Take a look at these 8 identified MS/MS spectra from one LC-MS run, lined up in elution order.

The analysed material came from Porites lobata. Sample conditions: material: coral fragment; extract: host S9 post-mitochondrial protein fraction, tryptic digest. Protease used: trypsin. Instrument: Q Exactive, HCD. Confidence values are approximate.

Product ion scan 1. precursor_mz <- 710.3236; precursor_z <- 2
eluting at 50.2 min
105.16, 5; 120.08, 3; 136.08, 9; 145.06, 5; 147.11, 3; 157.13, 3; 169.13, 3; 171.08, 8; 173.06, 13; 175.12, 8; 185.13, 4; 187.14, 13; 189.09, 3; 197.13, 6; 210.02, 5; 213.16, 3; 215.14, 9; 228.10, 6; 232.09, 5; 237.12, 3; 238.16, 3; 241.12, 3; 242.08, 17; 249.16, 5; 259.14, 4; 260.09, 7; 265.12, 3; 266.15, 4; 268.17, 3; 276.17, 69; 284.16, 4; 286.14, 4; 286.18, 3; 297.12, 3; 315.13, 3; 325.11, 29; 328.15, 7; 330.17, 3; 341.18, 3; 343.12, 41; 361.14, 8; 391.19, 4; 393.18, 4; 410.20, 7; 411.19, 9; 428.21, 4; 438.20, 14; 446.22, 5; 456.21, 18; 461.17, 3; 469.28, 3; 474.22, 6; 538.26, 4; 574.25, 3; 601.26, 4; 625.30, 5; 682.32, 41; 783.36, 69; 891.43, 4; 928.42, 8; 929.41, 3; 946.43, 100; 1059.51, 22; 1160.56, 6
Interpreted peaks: y8 946.43, y7 783.36, y2 276.17, y6 682.32, b4-H2O 343.12, y9 1059.51, b5-H2O 456.21, b3-H2O 242.08, int. TL-CO 187.14, b2 173.06, Imm-Y 136.08, int. TL 215.14, y1 175.12, int. ST-H2O 171.08, y8-H2O 928.42, b4 361.14, b3 260.09, b5 474.22, y10 1160.56, int. TL-H2O 197.13, a2 145.06, a5 446.22, a3 232.09, y5 625.30, y3 391.19, int. TGSF 393.18, y2-NH3 259.14, y4 538.26, int. YT-CO 237.12, int. YT 265.12, Imm-F 120.08, int. ST 189.09, y8-NH3 929.41
Ranked matches:
1. DGSTLYTGSFDTR (confidence 99%)
Modifications: none

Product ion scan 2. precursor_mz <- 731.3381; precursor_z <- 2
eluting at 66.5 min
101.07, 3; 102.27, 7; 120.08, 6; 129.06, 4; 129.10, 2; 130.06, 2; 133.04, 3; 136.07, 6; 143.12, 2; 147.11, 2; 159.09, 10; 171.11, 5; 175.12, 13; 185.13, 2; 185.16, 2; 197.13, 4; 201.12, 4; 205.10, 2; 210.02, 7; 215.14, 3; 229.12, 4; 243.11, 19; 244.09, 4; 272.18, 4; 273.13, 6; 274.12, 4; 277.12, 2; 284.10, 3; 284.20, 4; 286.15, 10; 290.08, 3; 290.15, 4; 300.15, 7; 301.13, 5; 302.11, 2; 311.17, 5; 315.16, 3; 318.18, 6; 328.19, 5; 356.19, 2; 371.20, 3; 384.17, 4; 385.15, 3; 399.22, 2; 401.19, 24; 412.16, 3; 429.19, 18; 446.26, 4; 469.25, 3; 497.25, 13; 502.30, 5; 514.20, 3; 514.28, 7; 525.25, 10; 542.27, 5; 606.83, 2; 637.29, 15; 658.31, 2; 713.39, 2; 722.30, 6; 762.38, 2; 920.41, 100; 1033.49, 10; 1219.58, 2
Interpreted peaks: y8 920.41, a4 401.19, b3 243.11, b4 429.19, y5 637.29, y1 175.12, y9 1033.49, b5-NH3 525.25, Imm-W 159.09, a5 514.28, Imm-F 120.08, int. NW-CO 273.13, int. NW 301.13, b5 542.27, b2 129.06, y2 290.15, b4-NH3 412.16, a2 101.07, int. FE 277.12, y10 1219.58, y11-H2O++ 658.31
Ranked matches:
1. GANWIPADAFEDR (confidence 90%)
Modifications: none

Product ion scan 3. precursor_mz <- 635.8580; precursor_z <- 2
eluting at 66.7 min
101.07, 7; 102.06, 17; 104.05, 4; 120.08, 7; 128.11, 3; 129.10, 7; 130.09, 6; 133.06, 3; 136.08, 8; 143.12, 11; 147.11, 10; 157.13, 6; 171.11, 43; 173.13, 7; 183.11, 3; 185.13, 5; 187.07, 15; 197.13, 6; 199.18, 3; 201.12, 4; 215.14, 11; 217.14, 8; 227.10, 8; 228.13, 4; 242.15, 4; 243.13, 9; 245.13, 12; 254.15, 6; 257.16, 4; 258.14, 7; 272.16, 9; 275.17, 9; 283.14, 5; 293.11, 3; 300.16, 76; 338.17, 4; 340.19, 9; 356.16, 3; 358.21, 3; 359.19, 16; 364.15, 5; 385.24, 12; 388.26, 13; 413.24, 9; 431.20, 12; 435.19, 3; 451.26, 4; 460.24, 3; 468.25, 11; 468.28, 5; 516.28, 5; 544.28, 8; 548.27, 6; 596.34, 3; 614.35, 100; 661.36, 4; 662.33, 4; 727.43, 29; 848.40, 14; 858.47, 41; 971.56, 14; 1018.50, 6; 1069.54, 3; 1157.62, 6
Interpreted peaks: y5 614.35, b3 300.16, b2 171.11, y7 858.47, y6 727.43, Imm-E 102.06, int. GE 187.07, y8 971.56, y3 388.26, int. IM 245.13, a4 385.24, int. GEIM 431.20, a2 143.12, int. PELQ 468.25, int. EI-CO 215.14, y1 147.11, int. EI 243.13, b4 413.24, a3 272.16, int. IPE 340.19, y2 275.17, int. PE 227.10, b5 544.28, int. IM-CO 217.14, Imm-Q 101.07, y2-NH3 258.14, y1-H2O 129.10, y10 1157.62, y1-NH3 130.09, a5 516.28, Imm-M 104.05, int. LQ 242.15, y2-H2O 257.16, y5-H2O 596.34, int. IMI 358.21
Ranked matches:
1. LGEIMIPELQK (confidence 99%)
Modifications: none

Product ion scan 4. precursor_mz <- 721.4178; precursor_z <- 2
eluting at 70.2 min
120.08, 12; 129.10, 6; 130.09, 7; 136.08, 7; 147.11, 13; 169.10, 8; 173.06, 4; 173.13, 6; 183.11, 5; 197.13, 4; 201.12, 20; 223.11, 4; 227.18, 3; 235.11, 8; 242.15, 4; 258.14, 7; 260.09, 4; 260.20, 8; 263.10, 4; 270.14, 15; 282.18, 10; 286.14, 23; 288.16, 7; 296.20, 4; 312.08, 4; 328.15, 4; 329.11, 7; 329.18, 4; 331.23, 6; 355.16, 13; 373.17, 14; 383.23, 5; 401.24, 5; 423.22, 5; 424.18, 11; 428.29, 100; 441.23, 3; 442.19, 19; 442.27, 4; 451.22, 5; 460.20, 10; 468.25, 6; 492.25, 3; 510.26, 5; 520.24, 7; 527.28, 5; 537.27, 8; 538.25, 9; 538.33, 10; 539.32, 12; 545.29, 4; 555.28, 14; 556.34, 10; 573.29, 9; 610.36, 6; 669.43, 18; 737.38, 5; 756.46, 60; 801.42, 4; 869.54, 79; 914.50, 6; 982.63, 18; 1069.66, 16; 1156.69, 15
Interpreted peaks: y4 428.29, y8 869.54, y7 756.46, b3 286.14, int. IS 201.12, b5-H2O 442.19, y6 669.43, y9 982.63, y10 1069.66, int. ISS-H2O 270.14, y11 1156.69, b6-H2O 555.28, b4 373.17, y1 147.11, b4-H2O 355.16, y5-NH3 539.32, int. PAL 282.18, b5 460.20, y5 556.34, b6 573.29, int. PA 169.10, y2 260.20, y1-NH3 130.09, int. ISS 288.16, a3 258.14, int. IS-CO 173.13, y1-H2O 129.10, y3 331.23, int. ISSI 401.24, int. IS-H2O 183.11, int. LQ 242.15, int. SLQ 329.18, a6 545.29, int. ISLQ 442.27, b2 173.06, int. II 227.18
Ranked matches:
1. GDISSIISLQPALK (confidence 99%)
Modifications: none

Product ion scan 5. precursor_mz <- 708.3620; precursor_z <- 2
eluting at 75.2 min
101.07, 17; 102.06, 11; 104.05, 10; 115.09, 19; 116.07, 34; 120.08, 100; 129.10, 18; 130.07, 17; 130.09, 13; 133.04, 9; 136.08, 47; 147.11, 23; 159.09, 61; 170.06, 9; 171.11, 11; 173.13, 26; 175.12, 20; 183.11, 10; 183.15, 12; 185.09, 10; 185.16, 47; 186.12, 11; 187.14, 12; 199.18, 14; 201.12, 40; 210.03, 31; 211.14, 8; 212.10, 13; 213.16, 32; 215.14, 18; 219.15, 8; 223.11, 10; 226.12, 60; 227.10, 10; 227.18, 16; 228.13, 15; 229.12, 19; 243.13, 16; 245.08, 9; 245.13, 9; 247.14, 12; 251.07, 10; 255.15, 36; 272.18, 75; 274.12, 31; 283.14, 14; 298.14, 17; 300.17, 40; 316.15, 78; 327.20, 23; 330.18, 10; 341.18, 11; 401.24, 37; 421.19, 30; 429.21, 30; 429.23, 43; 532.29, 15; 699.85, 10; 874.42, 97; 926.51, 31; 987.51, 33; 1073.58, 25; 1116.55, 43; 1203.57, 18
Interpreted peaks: y7 874.42, Imm-W 159.09, Imm-Y 136.08, y9 1116.55, b2 300.17, y8 987.51, b3 429.21, y1 175.12, y4 532.29, Imm-E 102.06, Imm-M 104.05, prec-NH3++ 699.85
Ranked matches:
1. WLELPNMPYPR (confidence 99%)
Modifications: none

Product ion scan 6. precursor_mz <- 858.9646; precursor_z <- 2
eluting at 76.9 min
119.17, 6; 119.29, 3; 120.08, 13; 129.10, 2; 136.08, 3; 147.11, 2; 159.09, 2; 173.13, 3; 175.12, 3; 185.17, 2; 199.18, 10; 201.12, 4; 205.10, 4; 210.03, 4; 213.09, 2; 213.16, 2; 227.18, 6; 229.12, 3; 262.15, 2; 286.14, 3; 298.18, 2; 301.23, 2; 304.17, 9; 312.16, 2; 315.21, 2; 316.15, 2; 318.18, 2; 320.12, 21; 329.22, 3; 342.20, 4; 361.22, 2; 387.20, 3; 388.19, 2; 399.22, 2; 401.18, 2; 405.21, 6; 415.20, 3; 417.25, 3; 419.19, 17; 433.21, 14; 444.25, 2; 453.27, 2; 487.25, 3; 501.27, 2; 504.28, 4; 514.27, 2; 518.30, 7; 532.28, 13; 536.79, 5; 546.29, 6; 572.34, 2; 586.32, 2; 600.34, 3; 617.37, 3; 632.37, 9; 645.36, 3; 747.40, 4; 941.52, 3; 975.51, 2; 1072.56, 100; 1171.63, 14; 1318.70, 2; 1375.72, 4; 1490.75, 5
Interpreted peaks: y10 1072.56, int. DGF 320.12, int. DGFV 419.19, y11 1171.63, int. LDGF 433.21, Imm-F 120.08, a2 199.18, y6 632.37, int. GFV 304.17, a5 518.30, b5 546.29, b2 227.18, y10++ 536.79, y14 1490.75, b3 342.20, int. GF 205.10, y7 747.40, int. TV 201.12, y13 1375.72, int. LDG 286.14, a6 617.37, int. LD 229.12, b6 645.36, int. TV-CO 173.13, y1 175.12, y9 975.51, y11++ 586.32, int. VPD 312.16, b4 399.22, int. PD 213.09, y3 361.22, y2 262.15, y12 1318.70
Ranked matches:
1. ILDGFVPDIDATVVSR (confidence 99%)
Modifications: none

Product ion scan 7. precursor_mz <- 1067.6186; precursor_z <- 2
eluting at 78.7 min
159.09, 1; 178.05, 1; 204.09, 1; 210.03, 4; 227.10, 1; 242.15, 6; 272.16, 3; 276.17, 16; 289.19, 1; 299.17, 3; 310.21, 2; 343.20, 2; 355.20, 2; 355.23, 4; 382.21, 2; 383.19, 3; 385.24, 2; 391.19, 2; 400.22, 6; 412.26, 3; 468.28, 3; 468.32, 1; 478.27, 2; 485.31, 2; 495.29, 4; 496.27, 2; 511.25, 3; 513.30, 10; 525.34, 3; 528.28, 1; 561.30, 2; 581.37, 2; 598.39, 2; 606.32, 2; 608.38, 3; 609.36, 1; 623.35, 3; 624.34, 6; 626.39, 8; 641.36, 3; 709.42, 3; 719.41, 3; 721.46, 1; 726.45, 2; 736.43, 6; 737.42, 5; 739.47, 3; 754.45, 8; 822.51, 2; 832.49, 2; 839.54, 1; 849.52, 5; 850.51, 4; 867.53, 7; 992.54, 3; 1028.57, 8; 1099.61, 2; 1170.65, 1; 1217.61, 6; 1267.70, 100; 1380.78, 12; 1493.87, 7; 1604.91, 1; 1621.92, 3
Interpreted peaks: y13 1267.70, y2 276.17, y14 1380.78, b5 513.30, y10 1028.57, b7 754.45, b8 867.53, y15 1493.87, b4 400.22, b2 242.15, b6-NH3 624.34, b7-H2O 736.43, b8-H2O 849.52, b7-NH3 737.42, b8-NH3 850.51, b5-H2O 495.29, int. LQL 355.23, int. TGL 272.16, int. GLQL 412.26, b4-NH3 383.19, int. GLQ 299.17, b6 641.36, y16 1621.92, b6-H2O 623.35, int. PVSAL 468.28, a5 485.31, y11 1099.61, b5-NH3 496.27, int. APVS 355.20, b4-H2O 382.21, a7 726.45, y3 391.19, b3 343.20, y5 561.30, a8 839.54, y12 1170.65, int. LQLI 468.32, y16-NH3 1604.91
Ranked matches:
1. LQTGLQLIPAAPVSALAVDTR (confidence 98%)
Modifications: none

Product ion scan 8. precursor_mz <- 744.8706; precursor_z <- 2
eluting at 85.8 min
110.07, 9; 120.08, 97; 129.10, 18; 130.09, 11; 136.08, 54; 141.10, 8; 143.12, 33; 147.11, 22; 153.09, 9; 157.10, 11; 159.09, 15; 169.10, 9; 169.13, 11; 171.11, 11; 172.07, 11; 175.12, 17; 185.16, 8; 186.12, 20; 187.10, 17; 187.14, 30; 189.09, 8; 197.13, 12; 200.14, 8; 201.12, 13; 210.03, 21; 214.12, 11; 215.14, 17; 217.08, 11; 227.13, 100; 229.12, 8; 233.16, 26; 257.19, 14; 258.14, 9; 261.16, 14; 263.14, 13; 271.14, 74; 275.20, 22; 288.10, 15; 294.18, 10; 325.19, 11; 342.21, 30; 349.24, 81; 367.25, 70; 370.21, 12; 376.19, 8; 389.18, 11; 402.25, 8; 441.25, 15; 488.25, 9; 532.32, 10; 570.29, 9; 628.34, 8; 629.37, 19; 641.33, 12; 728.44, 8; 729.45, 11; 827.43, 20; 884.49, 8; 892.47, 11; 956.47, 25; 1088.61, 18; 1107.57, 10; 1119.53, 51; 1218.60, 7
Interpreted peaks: Imm-F 120.08, b3 271.14, Imm-Y 136.08, y9 1119.53, a4 342.21, y8 956.47, y1 147.11, y7 827.43, a2 129.10, y3 441.25, y5 641.33, b4 370.21, b2 157.10, y1-NH3 130.09, y2 294.18, y4 570.29, int. SVA 258.14, y10 1218.60
Ranked matches:
1. VGNVYESVAEFFK (confidence 99%)
Modifications: none
Likely also present: LFDYGNFLEDTNAVNLINR, 3+, precursor 743.37. Ions: y1 175.12, b2 261.16, b3 376.19, y3 402.25, y5 629.37, y6 728.44